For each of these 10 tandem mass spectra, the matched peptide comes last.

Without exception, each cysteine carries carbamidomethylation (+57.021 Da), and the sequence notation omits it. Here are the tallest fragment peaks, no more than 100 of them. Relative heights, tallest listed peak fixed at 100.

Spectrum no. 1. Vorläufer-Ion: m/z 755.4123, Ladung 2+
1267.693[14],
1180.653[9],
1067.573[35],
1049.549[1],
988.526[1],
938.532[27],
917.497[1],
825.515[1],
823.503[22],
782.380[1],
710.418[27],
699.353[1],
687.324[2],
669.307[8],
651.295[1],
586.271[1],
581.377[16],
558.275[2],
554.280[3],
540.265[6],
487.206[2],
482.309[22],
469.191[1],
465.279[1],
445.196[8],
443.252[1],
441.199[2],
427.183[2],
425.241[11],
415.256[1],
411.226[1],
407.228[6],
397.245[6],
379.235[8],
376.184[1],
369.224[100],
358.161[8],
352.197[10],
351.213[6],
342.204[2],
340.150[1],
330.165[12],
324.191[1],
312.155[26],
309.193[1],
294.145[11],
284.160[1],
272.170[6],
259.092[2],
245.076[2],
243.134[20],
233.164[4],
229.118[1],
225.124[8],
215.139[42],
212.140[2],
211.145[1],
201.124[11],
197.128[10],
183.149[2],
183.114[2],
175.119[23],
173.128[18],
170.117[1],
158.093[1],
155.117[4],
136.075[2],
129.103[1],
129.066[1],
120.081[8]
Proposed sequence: ELSIEDIEVLPPR
Match confidence: almost certain, 99%
Modified residues: none
Monoisotopic mass: 1508.8086 Da
Mass error: +0.9 ppm
Intensity explained: 85%
Protein match: S-(hydroxymethyl)glutathione dehydrogenase (BJF96_g2652, A0A2J8FS23)
Neutral mass: 1508.810 Da
Labelled peaks: y1-NH3 158.093, internal-LS-CO 173.128, y1 175.119, internal-LS-H2O 183.114, internal-LP-CO 183.149, internal-LS 201.124, internal-LP 211.145, a2 215.139, b2-H2O 225.124, internal-DI 229.118, b2 243.134, internal-ED 245.076, y2 272.170, b3-H2O 312.155, internal-IEV-H2O 324.191, b3 330.165, internal-IED-H2O 340.150, internal-IEV 342.204, y3-H2O 351.213, y3-NH3 352.197, internal-IED 358.161, y3 369.224, a4 415.256, b4-H2O 425.241, b4 443.252, internal-SIED 445.196, y4-NH3 465.279, y4 482.309, internal-EDIE 487.206, b5-H2O 554.280, y5 581.377, b6-H2O 669.307, b6 687.324, y6 710.418, y7 823.503, y8 938.532, y9 1067.573, y10 1180.653, y11 1267.693

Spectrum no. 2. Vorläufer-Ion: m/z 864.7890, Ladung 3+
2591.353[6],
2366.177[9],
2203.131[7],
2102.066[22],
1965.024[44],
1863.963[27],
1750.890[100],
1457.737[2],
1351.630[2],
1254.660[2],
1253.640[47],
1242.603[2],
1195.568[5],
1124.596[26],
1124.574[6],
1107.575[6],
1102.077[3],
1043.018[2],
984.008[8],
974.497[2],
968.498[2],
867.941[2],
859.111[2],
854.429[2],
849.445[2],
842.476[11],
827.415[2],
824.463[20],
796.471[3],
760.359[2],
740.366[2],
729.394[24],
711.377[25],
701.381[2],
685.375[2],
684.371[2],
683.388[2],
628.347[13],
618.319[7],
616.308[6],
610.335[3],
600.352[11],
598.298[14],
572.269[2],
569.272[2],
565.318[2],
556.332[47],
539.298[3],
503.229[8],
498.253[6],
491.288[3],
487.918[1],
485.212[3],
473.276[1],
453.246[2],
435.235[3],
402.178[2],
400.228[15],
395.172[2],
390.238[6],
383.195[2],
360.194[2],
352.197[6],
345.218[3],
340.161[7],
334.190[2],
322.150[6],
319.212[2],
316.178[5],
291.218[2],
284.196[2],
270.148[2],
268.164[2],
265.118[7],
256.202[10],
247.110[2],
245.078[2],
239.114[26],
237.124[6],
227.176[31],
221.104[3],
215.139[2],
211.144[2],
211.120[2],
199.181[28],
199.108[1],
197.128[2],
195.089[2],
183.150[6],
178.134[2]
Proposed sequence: ILYTHTIPTALDEPWLGDRPQR
Match confidence: almost certain, 99%
Modified residues: none
Monoisotopic mass: 2591.3496 Da
Mass error: -1.7 ppm
Intensity explained: 84%
Neutral mass: 2591.345 Da
Labelled peaks: internal-IP-CO 183.150, internal-TI-H2O 197.128, internal-PT 199.108, a2 199.181, internal-TH-CO 211.120, internal-IP 211.144, internal-TI 215.139, internal-TH-H2O 221.104, b2 227.176, internal-YT-CO 237.124, internal-TH 239.114, internal-DE 245.078, internal-YT-H2O 247.110, internal-YT 265.118, internal-THT-H2O 322.150, internal-HTI-H2O 334.190, internal-THT 340.161, internal-HTI 352.197, b3 390.238, y3 400.228, internal-YTH 402.178, internal-THTI 453.246, b4-H2O 473.276, b4 491.288, internal-PTALD 498.253, internal-YTHT 503.229, y4 556.332, internal-PWLGD 569.272, a5 600.352, b5-H2O 610.335, y10-H2O²⁺ 618.319, b5 628.347, b6-H2O 711.377, b6 729.394, b7-H2O 824.463, y14²⁺ 827.415, b7 842.476, precursor-NH3³⁺ 859.111, y17-NH3²⁺ 974.497, y19²⁺ 1102.077, y9-NH3 1107.575, y9 1124.596, y10 1253.640, y11-NH3 1351.630, y15 1750.890, y16 1863.963, y17 1965.024, y18 2102.066, y19 2203.131, y20 2366.177

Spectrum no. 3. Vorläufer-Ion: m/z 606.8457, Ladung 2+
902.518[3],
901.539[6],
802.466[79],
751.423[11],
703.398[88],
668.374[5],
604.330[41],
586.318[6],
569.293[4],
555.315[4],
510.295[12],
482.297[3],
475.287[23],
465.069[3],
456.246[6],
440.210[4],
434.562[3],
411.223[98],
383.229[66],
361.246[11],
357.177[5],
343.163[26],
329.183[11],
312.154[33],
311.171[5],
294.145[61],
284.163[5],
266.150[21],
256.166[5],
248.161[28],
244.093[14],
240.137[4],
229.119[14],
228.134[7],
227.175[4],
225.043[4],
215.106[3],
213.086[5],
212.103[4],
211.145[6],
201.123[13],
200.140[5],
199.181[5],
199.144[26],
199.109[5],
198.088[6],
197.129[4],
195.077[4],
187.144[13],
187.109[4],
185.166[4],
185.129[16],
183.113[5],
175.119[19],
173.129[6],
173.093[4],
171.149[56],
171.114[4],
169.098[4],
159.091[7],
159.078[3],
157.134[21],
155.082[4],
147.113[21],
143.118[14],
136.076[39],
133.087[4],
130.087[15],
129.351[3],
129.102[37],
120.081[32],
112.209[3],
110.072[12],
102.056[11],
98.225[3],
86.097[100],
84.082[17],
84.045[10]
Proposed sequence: [Gln->pyro-Glu]-QTVVVVENLTK
Match confidence: almost certain, 99%
Modified residues: cyclisation to pyroglutamate on the N-terminus
Monoisotopic mass: 1211.6762 Da
Mass error: +0.6 ppm
Intensity explained: 75%
Protein match: ABC transporter domain-containing protein (BJF96_g5344, A0A2J8C330)
Neutral mass: 1211.677 Da
Labelled peaks: a1 84.045, imm K-NH3 84.082, imm L/I 86.097, imm E 102.056, y1-H2O 129.102, y1-NH3 130.087, y1 147.113, internal-VV-CO 171.149, internal-TV-CO 173.129, internal-TV-H2O 183.113, b2-H2O 195.077, internal-VV 199.144, internal-NL-CO 200.140, internal-TV 201.123, b2 213.086, internal-NL 228.134, internal-VE 229.119, internal-EN 244.093, y2 248.161, a3 284.163, b3-H2O 294.145, internal-NLT-H2O 311.171, b3 312.154, internal-NLT 329.183, internal-VEN 343.163, internal-ENL 357.177, y3 361.246, a4 383.229, b4 411.223, internal-VENL 456.246, y4 475.287, a5 482.297, b5 510.295, y5-H2O 586.318, y5 604.330, y6 703.398, y7 802.466, y8 901.539

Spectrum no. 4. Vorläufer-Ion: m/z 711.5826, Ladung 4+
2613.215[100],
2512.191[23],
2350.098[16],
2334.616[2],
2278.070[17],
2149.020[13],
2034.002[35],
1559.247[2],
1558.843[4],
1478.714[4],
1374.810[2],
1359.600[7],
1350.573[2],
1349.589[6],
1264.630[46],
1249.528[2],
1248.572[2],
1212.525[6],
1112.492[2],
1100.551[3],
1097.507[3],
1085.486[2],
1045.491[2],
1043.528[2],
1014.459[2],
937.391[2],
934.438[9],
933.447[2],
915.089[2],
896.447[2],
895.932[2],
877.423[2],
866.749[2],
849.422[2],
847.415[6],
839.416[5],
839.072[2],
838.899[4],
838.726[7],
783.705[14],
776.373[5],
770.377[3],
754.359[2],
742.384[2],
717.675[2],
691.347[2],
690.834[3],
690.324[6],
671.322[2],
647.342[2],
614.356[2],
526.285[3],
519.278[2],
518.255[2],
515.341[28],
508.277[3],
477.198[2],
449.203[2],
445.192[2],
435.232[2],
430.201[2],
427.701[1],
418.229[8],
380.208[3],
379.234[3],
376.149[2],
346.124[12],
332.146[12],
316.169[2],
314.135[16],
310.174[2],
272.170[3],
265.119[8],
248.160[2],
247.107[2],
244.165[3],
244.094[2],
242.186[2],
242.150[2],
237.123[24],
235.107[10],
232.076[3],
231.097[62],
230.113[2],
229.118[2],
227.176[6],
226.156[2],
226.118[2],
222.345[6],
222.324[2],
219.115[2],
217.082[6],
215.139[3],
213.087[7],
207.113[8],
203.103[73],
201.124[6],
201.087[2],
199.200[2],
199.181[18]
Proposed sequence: TETYAEDSRNPTVDFGTAEEDALRR
Match confidence: almost certain, 99%
Modified residues: none
Monoisotopic mass: 2842.3006 Da
Mass error: +0.3 ppm
Intensity explained: 68%
Neutral mass: 2842.301 Da
Labelled peaks: internal-AE 201.087, internal-TV 201.124, a2 203.103, internal-YA-CO 207.113, b2-H2O 213.087, internal-GTA 230.113, b2 231.097, internal-YA 235.107, internal-TY-CO 237.123, internal-TY-H2O 247.107, internal-TY 265.119, b3-H2O 314.135, b3 332.146, y6²⁺ 380.208, b4-H2O 477.198, y4 515.341, y12²⁺ 690.324, y6-NH3 742.384, y21³⁺ 783.705, y16²⁺ 895.932, y11 1264.630, y13 1478.714, y18 2034.002, y19 2149.020, y20 2278.070, y22 2512.191, y23 2613.215

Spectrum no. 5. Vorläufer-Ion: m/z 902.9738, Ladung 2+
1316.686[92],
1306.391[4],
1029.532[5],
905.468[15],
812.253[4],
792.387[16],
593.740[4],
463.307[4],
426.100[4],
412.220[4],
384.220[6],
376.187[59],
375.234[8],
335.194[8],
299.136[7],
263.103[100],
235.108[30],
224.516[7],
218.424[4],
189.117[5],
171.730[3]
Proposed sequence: DFLLPSNIISQSDLSR
Match confidence: highly likely, 90%
Modified residues: none
Monoisotopic mass: 1803.9367 Da
Mass error: -2.0 ppm
Intensity explained: 85%
Neutral mass: 1803.933 Da
Labelled peaks: a2 235.108, b2 263.103, internal-PSN 299.136, y3 375.234, b3 376.187, internal-LPSN 412.220, y7 792.387, y8 905.468, y12 1316.686

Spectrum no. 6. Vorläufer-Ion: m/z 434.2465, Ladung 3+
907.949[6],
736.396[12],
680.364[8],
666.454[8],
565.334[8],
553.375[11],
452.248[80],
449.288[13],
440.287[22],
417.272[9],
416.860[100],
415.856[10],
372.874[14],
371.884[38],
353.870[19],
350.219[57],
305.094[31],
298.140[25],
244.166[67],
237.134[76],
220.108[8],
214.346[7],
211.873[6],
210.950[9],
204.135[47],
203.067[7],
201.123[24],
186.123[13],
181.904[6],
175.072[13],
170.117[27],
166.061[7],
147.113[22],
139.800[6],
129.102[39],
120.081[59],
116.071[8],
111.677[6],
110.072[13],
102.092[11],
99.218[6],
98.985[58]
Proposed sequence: VHIVATDIFTGK
Match confidence: almost certain, 99%
Modified residues: none
Monoisotopic mass: 1299.7187 Da
Mass error: -0.8 ppm
Intensity explained: 44%
Protein match: Eukaryotic translation initiation factor 5A (BJF96_g2494, A0A2J8CAU8)
Neutral mass: 1299.718 Da
Labelled peaks: imm H 110.072, imm F 120.081, y1-H2O 129.102, y1 147.113, y2-H2O 186.123, y2 204.135, b2 237.134, b3 350.219, b4 449.288, y4 452.248, y5 565.334, y6 680.364, b7 736.396

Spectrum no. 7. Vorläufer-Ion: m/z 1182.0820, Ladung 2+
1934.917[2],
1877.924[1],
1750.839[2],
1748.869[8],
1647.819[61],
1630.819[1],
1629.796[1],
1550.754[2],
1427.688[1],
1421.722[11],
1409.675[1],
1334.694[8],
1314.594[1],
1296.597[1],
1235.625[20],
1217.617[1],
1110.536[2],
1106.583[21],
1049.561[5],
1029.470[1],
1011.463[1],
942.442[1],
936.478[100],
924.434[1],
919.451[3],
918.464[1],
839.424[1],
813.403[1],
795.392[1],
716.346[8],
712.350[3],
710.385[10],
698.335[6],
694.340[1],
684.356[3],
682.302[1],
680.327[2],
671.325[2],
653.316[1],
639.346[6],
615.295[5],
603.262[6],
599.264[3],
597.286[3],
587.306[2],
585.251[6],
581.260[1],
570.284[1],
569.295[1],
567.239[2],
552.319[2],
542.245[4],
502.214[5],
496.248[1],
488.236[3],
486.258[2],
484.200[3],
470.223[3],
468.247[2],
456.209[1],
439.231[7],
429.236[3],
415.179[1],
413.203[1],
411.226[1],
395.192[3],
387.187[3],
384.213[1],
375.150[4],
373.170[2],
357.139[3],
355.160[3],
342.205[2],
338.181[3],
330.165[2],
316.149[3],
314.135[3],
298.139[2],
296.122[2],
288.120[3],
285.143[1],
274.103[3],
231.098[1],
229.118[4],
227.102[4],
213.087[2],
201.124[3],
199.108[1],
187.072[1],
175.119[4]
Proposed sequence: LDLSGETPESVEGIPEASITYR
Match confidence: almost certain, 99%
Modified residues: none
Monoisotopic mass: 2362.1540 Da
Mass error: -1.9 ppm
Intensity explained: 86%
Neutral mass: 2362.149 Da
Labelled peaks: y1 175.119, internal-GE 187.072, internal-TP 199.108, a2 201.124, internal-ET-H2O 213.087, internal-PE 227.102, b2 229.118, internal-ET 231.098, internal-SGE 274.103, internal-GET 288.120, internal-PES-H2O 296.122, internal-PEA 298.139, internal-PES 314.135, internal-DLS 316.149, y2 338.181, b3 342.205, internal-DLSG 373.170, internal-SGET 375.150, internal-LSGE 387.187, b4-H2O 411.226, internal-PESV 413.203, internal-TPES 415.179, b4 429.236, y3 439.231, b5-H2O 468.247, b5 486.258, internal-PESVE 542.245, y4 552.319, a6 587.306, b6-H2O 597.286, internal-PESVEG 599.264, b6 615.295, y5 639.346, b7-H2O 698.335, y6 710.385, b7 716.346, b8-H2O 795.392, b8 813.403, y7 839.424, y8-H2O 918.464, y8-NH3 919.451, b9-H2O 924.434, y8 936.478, b9 942.442, b10-H2O 1011.463, b10 1029.470, y9 1049.561, y10 1106.583, b11-H2O 1110.536, y11-H2O 1217.617, y11 1235.625, b13-H2O 1296.597, b13 1314.594, y12 1334.694, b14-H2O 1409.675, y13 1421.722, b14 1427.688, y14 1550.754, y15-H2O 1629.796, y15 1647.819, y16 1748.869, y17 1877.924, y18 1934.917

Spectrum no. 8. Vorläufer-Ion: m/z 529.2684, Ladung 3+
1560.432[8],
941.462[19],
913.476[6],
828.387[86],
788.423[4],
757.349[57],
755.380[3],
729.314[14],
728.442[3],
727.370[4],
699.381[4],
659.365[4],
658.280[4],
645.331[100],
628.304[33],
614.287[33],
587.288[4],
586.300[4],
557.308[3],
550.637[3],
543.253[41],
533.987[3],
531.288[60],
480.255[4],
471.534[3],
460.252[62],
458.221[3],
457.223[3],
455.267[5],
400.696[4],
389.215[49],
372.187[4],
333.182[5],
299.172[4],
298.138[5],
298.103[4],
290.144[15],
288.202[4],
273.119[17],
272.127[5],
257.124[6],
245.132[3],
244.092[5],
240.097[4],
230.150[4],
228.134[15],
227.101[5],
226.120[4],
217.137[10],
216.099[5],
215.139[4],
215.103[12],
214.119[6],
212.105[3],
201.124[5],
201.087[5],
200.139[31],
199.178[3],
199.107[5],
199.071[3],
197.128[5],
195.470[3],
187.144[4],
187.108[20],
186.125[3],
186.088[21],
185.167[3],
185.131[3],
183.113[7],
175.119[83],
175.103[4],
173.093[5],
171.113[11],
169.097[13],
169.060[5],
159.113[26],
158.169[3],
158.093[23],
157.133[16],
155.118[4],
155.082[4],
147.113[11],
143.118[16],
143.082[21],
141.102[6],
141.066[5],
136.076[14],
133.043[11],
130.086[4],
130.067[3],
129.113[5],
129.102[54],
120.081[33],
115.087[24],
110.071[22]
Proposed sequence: VDVRDGDAINAAVDR
Match confidence: almost certain, 99%
Modified residues: none
Monoisotopic mass: 1584.7856 Da
Mass error: -1.4 ppm
Intensity explained: 61%
Protein match: D-arabinitol 2-dehydrogenase (BJF96_g2772, A0A2J8CWY0)
Neutral mass: 1584.783 Da
Labelled peaks: internal-AA-CO 115.087, imm R 129.113, internal-AA 143.082, internal-AV-CO 143.118, y1-NH3 158.093, internal-AV 171.113, y1 175.119, internal-NA 186.088, a2 187.108, internal-IN-CO 200.139, b2 215.103, internal-IN 228.134, internal-GDA 244.092, internal-NAA 257.124, y2-NH3 273.119, y2 290.144, internal-AIN 299.172, y3-NH3 372.187, y3 389.215, y4 460.252, y5 531.288, y6-NH3 628.304, y6 645.331, b7 757.349, b8 828.387, a9 913.476, b9 941.462

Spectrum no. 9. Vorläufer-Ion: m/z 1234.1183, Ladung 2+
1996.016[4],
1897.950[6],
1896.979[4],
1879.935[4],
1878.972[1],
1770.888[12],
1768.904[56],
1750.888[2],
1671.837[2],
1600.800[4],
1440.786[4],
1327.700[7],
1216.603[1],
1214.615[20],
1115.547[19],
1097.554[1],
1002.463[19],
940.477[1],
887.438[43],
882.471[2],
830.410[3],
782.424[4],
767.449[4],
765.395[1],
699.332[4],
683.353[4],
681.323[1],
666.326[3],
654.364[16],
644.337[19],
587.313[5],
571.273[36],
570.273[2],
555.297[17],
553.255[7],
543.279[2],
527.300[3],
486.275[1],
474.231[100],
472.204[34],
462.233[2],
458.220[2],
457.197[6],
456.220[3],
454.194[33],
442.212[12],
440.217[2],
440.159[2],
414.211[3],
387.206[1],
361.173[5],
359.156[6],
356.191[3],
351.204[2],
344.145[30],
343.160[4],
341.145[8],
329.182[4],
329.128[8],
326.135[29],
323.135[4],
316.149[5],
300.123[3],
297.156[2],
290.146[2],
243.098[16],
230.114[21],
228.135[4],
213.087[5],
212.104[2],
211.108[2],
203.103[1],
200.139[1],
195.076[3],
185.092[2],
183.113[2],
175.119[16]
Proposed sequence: [Acetyl]-AETQVQPACLIVIDGWGIPSDR
Match confidence: almost certain, 99%
Modified residues: acetylation on the N-terminus
Monoisotopic mass: 2466.2213 Da
Mass error: +0.3 ppm
Intensity explained: 86%
Protein match: 2,3-bisphosphoglycerate-independent phosphoglycerate mutase (BJF96_g4189, A0A2J8C680)
Neutral mass: 2466.222 Da
Labelled peaks: y1 175.119, internal-PS 185.092, internal-QV-CO 200.139, internal-TQ-H2O 212.104, internal-QV 228.135, internal-TQ 230.114, b2 243.098, y2 290.146, internal-QPA 297.156, a3 316.149, b3-H2O 326.135, internal-PAC 329.128, internal-TQV 329.182, internal-ETQ-H2O 341.145, b3 344.145, internal-QVQ 356.191, internal-ETQ 359.156, internal-CLI 387.206, internal-GWGI 414.211, internal-PACL 442.212, b4-H2O 454.194, y4-H2O 456.220, b4 472.204, y4 474.231, internal-CLIV 486.275, a5 543.279, internal-PACLI 555.297, b5 571.273, y5 587.313, y6 644.337, internal-PACLIV 654.364, b6-H2O 681.323, b6 699.332, y7 830.410, y8 887.438, y17-NH3²⁺ 940.477, y9 1002.463, y10 1115.547, y11 1214.615, y12 1327.700, y13 1440.786, y16-H2O 1750.888, y16 1768.904, y17-NH3 1879.935, y17 1896.979, y18 1996.016

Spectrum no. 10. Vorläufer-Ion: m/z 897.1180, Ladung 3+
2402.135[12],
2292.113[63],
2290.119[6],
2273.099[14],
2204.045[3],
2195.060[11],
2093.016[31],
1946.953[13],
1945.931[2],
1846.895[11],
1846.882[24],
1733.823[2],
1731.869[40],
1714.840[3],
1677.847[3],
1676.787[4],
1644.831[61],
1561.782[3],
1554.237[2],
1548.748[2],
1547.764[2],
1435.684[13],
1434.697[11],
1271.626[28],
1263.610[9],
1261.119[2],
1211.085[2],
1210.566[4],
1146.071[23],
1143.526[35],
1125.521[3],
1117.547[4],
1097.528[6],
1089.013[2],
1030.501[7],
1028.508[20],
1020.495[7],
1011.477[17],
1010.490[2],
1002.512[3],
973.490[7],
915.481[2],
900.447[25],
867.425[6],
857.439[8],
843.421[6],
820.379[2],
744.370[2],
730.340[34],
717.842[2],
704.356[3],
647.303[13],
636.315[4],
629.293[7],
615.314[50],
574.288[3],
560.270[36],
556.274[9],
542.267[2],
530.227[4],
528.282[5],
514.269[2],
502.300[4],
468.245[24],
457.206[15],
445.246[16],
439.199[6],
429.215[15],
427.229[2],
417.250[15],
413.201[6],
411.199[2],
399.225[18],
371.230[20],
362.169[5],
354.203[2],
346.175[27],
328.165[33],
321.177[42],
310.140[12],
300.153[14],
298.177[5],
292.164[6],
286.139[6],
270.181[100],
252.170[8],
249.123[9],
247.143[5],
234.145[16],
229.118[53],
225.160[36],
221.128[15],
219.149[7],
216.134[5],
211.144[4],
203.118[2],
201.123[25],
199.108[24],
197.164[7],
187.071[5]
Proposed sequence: GIVEPTFVDSPLYKDQGIDFFSSK
Match confidence: almost certain, 99%
Modified residues: none
Monoisotopic mass: 2688.3323 Da
Mass error: -0.0 ppm
Intensity explained: 76%
Protein match: Malate dehydrogenase (BJF96_g5591, A0A2J8CJ05)
Neutral mass: 2688.332 Da
Labelled peaks: internal-PT 199.108, internal-VE-CO 201.123, internal-PL 211.144, y2-H2O 216.134, internal-FV-CO 219.149, internal-TF-CO 221.128, internal-VE 229.118, y2 234.145, internal-FV 247.143, internal-TF 249.123, b3-H2O 252.170, b3 270.181, internal-GID 286.139, internal-YK 292.164, internal-SPL 298.177, y3 321.177, internal-PTF-H2O 328.165, internal-PTF 346.175, internal-FVD 362.169, a4 371.230, b4 399.225, internal-DSPL 413.201, internal-PTFV 445.246, y4 468.245, internal-PLYK 502.300, internal-PTFVD 560.270, y5 615.314, y11²⁺ 636.315, internal-PTFVDS 647.303, y12²⁺ 717.842, y6 730.340, y7 843.421, y15-H2O²⁺ 857.439, y8 900.447, y17²⁺ 973.490, y9-H2O 1010.490, y9-NH3 1011.477, y9 1028.508, y19-NH3²⁺ 1089.013, y19²⁺ 1097.528, y10-H2O 1125.521, y10 1143.526, y20²⁺ 1146.071, y21²⁺ 1210.566, b23-NH3²⁺ 1263.610, y11 1271.626, y12 1434.697, y13 1547.764, y14 1644.831, y15-NH3 1714.840, y15 1731.869, y16 1846.882, b17 1846.895, y17 1945.931, y18 2093.016, y20-H2O 2273.099, y21-H2O 2402.135

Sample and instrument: The analysed material came from Verticillium dahliae JR2. Peptides were produced with trypsin as the protease. Analysis was carried out on Q Exactive HF. Fragment peaks have been charge-reduced to 1+ wherever their charge could be determined.